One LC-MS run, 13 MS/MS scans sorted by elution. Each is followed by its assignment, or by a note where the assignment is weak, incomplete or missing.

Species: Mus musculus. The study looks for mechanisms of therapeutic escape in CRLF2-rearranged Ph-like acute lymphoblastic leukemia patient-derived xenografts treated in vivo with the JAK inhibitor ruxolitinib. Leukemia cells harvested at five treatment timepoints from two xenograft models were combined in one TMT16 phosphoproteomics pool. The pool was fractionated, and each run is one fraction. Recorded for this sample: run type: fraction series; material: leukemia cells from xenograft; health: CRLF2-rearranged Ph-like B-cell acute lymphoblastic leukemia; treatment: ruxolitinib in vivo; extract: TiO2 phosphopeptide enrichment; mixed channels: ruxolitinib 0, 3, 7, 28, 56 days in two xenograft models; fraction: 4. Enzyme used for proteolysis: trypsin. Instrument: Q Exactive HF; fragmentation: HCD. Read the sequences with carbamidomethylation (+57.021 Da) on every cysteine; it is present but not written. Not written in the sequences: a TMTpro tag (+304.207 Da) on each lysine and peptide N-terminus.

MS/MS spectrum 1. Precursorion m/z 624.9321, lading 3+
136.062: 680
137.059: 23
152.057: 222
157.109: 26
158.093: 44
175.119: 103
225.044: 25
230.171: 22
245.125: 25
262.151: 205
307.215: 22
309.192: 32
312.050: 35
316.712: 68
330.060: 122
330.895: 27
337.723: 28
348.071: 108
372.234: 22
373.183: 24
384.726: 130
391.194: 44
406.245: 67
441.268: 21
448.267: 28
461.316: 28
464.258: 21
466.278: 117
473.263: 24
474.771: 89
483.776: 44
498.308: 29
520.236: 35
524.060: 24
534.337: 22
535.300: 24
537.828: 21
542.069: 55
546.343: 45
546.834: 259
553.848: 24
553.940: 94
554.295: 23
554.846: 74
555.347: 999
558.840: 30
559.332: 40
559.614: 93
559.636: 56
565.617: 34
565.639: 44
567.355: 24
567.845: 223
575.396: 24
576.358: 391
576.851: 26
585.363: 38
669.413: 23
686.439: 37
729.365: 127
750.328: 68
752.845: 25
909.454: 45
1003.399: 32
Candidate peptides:
1. GRRS[Phospho]S[Phospho]DTEEESR | 70%
2. GRRS[Phospho]SDT[Phospho]EEESR | 20%
Peak labels (first sequence):
157.11: y1-H2O
158.09: y1-NH3
175.12: y1
245.13: y2-NH3
262.15: y2
337.72: b3++
372.23: b4-H3PO4++
373.18: y3-H2O
391.19: y3
520.24: y4
750.33: y6

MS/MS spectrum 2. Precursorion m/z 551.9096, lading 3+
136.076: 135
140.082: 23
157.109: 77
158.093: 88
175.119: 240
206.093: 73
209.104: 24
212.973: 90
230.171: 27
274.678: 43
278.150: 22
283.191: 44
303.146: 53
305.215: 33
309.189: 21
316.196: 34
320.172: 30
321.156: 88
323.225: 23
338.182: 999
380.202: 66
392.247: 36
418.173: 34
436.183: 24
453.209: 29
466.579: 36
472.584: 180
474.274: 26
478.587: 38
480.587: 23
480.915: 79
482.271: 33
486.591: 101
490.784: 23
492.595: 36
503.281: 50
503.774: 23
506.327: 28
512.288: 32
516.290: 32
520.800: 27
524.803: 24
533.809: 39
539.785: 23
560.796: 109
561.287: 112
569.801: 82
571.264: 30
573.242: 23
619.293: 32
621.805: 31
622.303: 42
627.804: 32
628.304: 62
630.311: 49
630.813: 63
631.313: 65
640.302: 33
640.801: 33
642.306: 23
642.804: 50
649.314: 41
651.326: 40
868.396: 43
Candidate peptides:
1. SRS[Phospho]YS[Phospho]RDYR | 45%
2. SRS[Phospho]Y[Phospho]SRDYR | 40%
3. SRSY[Phospho]S[Phospho]RDYR | 10%
Peak labels (first sequence):
136.08: Imm-Y
157.11: y1-H2O
158.09: y1-NH3
175.12: y1
274.68: b2++
305.22: tag ion
309.19: b3-H3PO4++
320.17: y2-H2O
321.16: y2-NH3
338.18: y2
392.25: b1
436.18: y3-NH3
453.21: y3

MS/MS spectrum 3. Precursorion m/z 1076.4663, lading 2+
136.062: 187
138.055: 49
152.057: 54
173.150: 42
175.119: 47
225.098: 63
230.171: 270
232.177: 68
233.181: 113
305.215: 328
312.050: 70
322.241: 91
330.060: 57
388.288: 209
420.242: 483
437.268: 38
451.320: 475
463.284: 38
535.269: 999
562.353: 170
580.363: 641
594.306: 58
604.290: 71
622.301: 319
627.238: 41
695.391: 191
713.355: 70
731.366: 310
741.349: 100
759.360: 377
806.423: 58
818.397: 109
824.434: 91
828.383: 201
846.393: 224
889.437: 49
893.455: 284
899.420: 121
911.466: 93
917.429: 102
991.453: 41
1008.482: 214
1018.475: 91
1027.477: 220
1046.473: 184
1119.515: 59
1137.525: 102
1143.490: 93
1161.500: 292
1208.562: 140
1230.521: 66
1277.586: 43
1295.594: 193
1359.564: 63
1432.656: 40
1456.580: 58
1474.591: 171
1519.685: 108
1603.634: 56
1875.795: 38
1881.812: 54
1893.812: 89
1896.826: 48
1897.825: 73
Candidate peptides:
1. DDSHSAEDS[Phospho]EDEK | 99%
Peak labels:
225.10: int SH
305.22: tag ion
420.24: b1
451.32: y1
535.27: b2
562.35: y2-H2O
580.36: y2
594.31: a3
604.29: b3-H2O
622.30: b3
695.39: y3
731.37: a4
741.35: b4-H2O
759.36: b4
806.42: y4-H2O
818.40: a5
824.43: y4
828.38: b5-H2O
846.39: b5
889.44: a6
893.46: y5-H3PO4
899.42: b6-H2O
917.43: b6
1008.48: y6-H3PO4
1018.48: a7
1027.48: precursor-H3PO4++
1046.47: b7
1137.53: y7-H3PO4
1143.49: b8-H2O
1161.50: b8
1208.56: y8-H3PO4
1230.52: b9-H3PO4
1295.59: y9-H3PO4
1359.56: b10-H3PO4
1432.66: y10-H3PO4
1474.59: b11-H3PO4
1519.69: y11-H3PO4
1603.63: b12-H3PO4

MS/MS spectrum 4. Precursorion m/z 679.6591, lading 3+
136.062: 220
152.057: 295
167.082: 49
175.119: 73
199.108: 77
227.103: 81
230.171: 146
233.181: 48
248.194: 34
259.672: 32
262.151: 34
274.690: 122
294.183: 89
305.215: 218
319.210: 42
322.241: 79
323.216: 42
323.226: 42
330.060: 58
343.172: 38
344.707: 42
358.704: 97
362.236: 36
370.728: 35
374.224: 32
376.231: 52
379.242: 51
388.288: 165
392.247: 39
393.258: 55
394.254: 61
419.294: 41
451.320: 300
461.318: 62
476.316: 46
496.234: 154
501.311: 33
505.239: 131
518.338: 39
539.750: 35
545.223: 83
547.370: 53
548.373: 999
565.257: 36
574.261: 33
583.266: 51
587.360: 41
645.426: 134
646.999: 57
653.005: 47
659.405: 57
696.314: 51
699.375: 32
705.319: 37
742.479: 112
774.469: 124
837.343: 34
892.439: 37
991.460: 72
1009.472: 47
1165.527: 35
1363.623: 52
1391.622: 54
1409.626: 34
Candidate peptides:
1. GRS[Phospho]ECDSSPEPK | 99%
Peak labels:
199.11: int PE-CO
227.10: int PE
259.67: b2++
274.69: y2++
294.18: b3-H3PO4++
305.22: tag ion
343.17: b3++
358.70: b4-H3PO4++
362.24: b1
451.32: y1
496.23: b6-H3PO4++
501.31: b2-NH3
518.34: b2
539.75: b7-H3PO4++
545.22: b6++
548.37: y2
583.27: b8-H3PO4++
587.36: b3-H3PO4
647.00: precursor-H3PO4+++
659.41: y3-H2O
696.31: b10-H3PO4++
774.47: y4
991.46: b6-H3PO4
1165.53: b8-H3PO4
1391.62: b10-H3PO4

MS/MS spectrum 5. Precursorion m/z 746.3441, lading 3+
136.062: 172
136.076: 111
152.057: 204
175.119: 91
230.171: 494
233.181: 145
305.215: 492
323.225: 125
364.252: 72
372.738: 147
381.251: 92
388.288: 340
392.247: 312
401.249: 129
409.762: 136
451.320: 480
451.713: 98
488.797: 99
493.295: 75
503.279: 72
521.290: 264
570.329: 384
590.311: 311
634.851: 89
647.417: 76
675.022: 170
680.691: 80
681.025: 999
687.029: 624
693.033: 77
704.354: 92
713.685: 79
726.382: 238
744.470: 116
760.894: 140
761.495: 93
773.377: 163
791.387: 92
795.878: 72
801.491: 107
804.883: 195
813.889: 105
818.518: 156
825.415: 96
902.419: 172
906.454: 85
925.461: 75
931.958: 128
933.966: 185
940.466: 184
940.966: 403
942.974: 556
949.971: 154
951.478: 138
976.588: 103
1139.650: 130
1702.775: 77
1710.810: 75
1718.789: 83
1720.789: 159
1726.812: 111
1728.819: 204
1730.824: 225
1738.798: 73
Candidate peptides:
1. SES[Phospho]GGS[Phospho]EYGTGPGRK | 99%
Peak labels:
136.08: Imm-Y
305.22: tag ion
364.25: a1
372.74: y4-NH3++
381.25: y4++
392.25: b1
401.25: y5-NH3++
409.76: y5++
451.32: y1
488.80: y7++
493.30: a2
503.28: b2-H2O
521.29: b2
570.33: y8++
590.31: b3-H3PO4
634.85: y9++
647.42: y3-NH3
704.35: b5-H3PO4
713.69: precursor-H3PO4+++
726.38: y12-H3PO4++
744.47: y4-NH3
761.50: y4
801.49: y5-NH3
818.52: y5
976.59: y7
1139.65: y8

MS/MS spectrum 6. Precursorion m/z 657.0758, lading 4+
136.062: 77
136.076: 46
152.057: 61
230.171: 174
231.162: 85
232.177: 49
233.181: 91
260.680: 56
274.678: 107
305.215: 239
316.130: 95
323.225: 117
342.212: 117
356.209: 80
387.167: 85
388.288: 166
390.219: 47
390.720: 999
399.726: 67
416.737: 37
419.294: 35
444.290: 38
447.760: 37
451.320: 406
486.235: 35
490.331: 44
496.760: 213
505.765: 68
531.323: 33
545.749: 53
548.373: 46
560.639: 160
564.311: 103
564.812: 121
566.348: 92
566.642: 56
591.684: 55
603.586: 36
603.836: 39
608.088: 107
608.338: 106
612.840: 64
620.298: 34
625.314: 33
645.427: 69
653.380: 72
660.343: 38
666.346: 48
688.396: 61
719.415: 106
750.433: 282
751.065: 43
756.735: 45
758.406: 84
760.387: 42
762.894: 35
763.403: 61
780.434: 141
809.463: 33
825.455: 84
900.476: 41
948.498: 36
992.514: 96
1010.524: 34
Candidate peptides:
1. RSYS[Phospho]PDGKES[Phospho]PSDK | 99%
Peak labels:
136.08: Imm-Y
231.16: b1++
274.68: b2++
305.22: tag ion
356.21: b3++
390.72: b4-H3PO4++
451.32: y1
490.33: int GK
496.76: b6-H3PO4++
531.32: b2-NH3
545.75: b6++
566.35: y2
653.38: y3
719.42: y8-H3PO4++
750.43: y4
780.43: b4-H3PO4
825.46: y10-H3PO4++
948.50: y6-H3PO4
992.51: b6-H3PO4

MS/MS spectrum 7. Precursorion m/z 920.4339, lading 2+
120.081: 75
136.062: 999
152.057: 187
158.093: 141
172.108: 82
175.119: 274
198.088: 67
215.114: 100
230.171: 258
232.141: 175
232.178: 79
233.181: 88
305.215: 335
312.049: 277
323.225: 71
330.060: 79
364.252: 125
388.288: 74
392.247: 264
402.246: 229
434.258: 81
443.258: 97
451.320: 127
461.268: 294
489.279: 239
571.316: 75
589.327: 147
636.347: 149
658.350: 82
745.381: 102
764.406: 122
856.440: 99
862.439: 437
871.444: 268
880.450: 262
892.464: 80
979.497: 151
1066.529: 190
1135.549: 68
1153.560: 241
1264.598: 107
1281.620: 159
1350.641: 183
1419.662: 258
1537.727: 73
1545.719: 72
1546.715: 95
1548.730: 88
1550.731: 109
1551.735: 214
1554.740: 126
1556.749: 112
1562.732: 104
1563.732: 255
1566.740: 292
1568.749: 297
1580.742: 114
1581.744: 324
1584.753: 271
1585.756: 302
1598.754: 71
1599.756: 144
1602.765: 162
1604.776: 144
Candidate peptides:
1. SS[Phospho]QSSSQQFSGIGR | 99%
Peak labels:
120.08: Imm-F
158.09: y1-NH3
175.12: y1
215.11: y2-NH3
232.14: y2
305.22: tag ion
364.25: a1
392.25: b1
402.25: y4
461.27: b2-H3PO4
489.28: y5
589.33: b3-H3PO4
636.35: y6
764.41: y7
871.44: precursor-H3PO4++
892.46: y8
979.50: y9
1066.53: y10
1135.55: y11-H2O
1153.56: y11
1264.60: y12-NH3
1281.62: y12
1350.64: y13-H3PO4

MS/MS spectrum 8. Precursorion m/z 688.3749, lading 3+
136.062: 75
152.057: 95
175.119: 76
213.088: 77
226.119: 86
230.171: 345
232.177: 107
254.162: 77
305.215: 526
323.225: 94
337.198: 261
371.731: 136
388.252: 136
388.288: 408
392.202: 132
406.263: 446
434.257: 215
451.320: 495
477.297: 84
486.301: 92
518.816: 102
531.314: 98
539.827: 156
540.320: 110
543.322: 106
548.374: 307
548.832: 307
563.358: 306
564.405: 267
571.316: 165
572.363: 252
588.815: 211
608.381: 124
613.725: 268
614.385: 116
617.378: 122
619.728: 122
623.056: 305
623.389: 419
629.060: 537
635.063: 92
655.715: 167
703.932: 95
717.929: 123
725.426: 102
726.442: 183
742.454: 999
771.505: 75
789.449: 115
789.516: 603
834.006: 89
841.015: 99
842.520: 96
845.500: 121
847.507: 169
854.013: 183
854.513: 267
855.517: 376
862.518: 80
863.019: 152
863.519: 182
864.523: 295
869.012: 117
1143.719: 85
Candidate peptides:
1. TPRT[Phospho]PRT[Phospho]PQLK | 80%
2. T[Phospho]PRTPRT[Phospho]PQLK | 15%
Peak labels (first sequence):
305.22: tag ion
371.73: b4-H3PO4++
406.26: b1
451.32: y1
563.36: y7-H3PO4++
564.41: y2
588.82: b7-H3PO4++
655.72: precursor-H3PO4+++
742.45: b4-H3PO4
771.51: y4-H2O
789.52: y4

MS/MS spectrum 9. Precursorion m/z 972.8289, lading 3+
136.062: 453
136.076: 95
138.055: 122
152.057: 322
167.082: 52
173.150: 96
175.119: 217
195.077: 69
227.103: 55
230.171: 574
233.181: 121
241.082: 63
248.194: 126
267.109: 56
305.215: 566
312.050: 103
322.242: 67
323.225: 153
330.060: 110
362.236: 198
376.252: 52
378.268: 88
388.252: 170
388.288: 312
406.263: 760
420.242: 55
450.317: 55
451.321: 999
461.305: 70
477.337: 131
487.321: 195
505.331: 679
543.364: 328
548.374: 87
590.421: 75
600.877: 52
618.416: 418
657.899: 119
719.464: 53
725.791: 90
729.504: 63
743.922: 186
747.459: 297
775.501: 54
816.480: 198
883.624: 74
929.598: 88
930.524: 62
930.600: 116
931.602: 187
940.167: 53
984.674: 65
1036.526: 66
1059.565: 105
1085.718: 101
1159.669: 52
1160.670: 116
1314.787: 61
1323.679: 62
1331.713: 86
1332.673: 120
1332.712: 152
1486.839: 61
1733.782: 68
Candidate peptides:
1. TVLES[Phospho]GGETGDGDNDTTKK | 98%
Peak labels:
305.22: tag ion
378.27: a1
406.26: b1
451.32: y1
477.34: a2
487.32: b2-H2O
505.33: b2
543.36: y4++
590.42: a3
600.88: y5++
618.42: b3
657.90: y6++
719.46: a4
743.92: y8++
747.46: b4
816.48: b5-H3PO4
883.62: y2
930.52: b7-H3PO4
940.17: precursor-H3PO4+++
984.67: y3
1036.53: y15-H3PO4++
1059.57: b8-H3PO4
1085.72: y4
1314.79: y6
1332.67: b11-H3PO4
1486.84: y8
1733.78: b15-H3PO4

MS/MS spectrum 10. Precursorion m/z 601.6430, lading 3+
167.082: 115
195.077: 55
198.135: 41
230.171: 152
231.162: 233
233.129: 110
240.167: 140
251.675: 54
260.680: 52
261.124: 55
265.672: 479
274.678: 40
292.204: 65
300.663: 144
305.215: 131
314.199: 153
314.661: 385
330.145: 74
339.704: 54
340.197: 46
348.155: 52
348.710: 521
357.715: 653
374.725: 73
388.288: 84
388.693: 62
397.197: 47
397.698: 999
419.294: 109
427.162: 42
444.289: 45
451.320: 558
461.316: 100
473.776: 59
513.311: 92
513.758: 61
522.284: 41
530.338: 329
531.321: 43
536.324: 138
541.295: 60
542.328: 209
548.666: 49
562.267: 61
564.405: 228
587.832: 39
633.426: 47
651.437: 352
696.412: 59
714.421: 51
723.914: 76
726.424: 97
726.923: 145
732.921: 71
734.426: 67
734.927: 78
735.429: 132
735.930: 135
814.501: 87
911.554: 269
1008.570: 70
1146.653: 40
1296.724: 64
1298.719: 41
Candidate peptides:
1. RS[Phospho]PS[Phospho]PYSLK | 99%
Peak labels:
231.16: b1++
233.13: int PY-CO
261.12: int PY
265.67: b2-H3PO4++
305.22: tag ion
314.20: b3-H3PO4++
314.66: b2++
330.15: int PYS-H2O
348.16: int PYS
397.70: b4-H3PO4++
451.32: y1
461.32: b1
530.34: b2-H3PO4
564.41: y2
633.43: y3-H2O
651.44: y3
814.50: y4
911.55: y5

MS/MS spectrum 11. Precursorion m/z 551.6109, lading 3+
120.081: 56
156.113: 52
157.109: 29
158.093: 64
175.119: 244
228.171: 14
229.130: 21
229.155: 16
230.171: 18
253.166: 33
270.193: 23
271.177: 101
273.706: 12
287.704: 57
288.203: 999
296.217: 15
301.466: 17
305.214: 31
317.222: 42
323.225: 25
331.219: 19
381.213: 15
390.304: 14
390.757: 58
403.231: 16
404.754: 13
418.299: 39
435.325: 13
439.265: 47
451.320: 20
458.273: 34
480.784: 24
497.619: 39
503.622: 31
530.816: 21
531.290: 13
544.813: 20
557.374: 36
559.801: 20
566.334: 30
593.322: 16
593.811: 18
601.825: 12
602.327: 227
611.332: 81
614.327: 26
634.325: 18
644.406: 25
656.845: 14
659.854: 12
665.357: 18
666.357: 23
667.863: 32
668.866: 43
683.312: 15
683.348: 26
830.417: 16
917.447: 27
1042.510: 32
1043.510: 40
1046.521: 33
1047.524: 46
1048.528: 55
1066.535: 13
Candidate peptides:
1. LRSFS[Phospho]M[Oxidation]QDLR | 99%
Peak labels:
120.08: Imm-F
157.11: y1-H2O
158.09: y1-NH3
175.12: y1
270.19: y2-H2O
271.18: y2-NH3
287.70: b2++
288.20: y2
305.21: tag ion
331.22: b3++
390.30: a1
403.23: y3
404.75: b4++
418.30: b1
439.27: b5-H3PO4++
531.29: y4
557.37: b2-NH3
614.33: y5-CH4SO
634.33: b8-H3PO4++
644.41: b3-NH3
683.31: b8++

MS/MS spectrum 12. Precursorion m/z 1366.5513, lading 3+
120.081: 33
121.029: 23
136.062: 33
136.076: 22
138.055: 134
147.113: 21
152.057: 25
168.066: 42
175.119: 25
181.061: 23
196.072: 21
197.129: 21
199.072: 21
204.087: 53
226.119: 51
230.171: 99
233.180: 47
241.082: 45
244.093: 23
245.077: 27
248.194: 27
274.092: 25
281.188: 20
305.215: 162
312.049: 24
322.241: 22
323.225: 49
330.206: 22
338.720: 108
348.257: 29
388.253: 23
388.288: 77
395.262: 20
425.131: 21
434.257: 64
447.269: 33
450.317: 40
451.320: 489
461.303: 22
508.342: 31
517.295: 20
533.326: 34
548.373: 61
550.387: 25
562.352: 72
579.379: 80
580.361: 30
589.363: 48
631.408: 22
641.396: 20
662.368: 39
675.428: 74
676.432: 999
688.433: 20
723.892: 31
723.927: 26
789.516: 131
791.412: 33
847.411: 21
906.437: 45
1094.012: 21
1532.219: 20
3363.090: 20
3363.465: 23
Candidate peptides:
1. EVEEDS[Phospho]EDEEM[Oxidation]SEDEDDS[Phospho]SGEEEVVIPQK | 25%
2. EVEEDS[Phospho]EDEEM[Oxidation]SEDEDDSS[Phospho]GEEEVVIPQK | 25%
3. EVEEDS[Phospho]EDEEM[Oxidation]S[Phospho]EDEDDSSGEEEVVIPQK | 20%
4. EVEEDSEDEEM[Oxidation]SEDEDDS[Phospho]S[Phospho]GEEEVVIPQK | 10%
Peak labels (first sequence):
226.12: int PQ
245.08: int ED
305.22: tag ion
330.21: y3-NH3++
338.72: y3++
395.26: y4++
434.26: b1
451.32: y1
533.33: b2
562.35: y2-NH3
579.38: y2
662.37: b3
676.43: y3
789.52: y4
791.41: b4
906.44: b5

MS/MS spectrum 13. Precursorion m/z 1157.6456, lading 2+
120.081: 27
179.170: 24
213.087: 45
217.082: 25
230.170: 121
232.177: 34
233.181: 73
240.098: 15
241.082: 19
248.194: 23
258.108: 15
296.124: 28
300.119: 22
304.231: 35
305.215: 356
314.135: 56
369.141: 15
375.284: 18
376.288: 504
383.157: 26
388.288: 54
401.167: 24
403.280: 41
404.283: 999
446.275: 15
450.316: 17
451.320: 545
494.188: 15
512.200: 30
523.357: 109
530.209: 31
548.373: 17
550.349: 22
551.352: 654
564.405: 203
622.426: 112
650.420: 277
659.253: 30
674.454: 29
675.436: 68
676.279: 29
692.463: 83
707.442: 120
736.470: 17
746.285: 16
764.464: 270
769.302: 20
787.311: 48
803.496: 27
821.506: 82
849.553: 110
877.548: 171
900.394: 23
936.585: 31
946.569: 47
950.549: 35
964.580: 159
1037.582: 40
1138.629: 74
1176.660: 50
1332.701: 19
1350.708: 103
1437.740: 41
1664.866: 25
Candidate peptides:
1. VFVGGLSPDTSEEQIK | 99%
Peak labels:
120.08: Imm-F
213.09: int PD
217.08: int DT
240.10: int EQ-H2O
258.11: int EQ
296.12: int PDT-H2O
300.12: int SPD
305.22: tag ion
314.14: int PDT
376.29: a1
401.17: int SPDT
404.28: b1
451.32: y1
523.36: a2
530.21: int PDTSE
551.35: b2
564.41: y2
622.43: a3
650.42: b3
659.25: int PDTSEE
674.45: y3-H2O
675.44: y3-NH3
692.46: y3
707.44: b4
736.47: a5
764.46: b5
803.50: y4-H2O
821.51: y4
849.55: a6
877.55: b6
936.59: a7
946.57: b7-H2O
950.55: y5
964.58: b7
1037.58: y6
1138.63: y7
1176.66: b9
1332.70: y9-H2O
1350.71: y9
1437.74: y10
1664.87: y13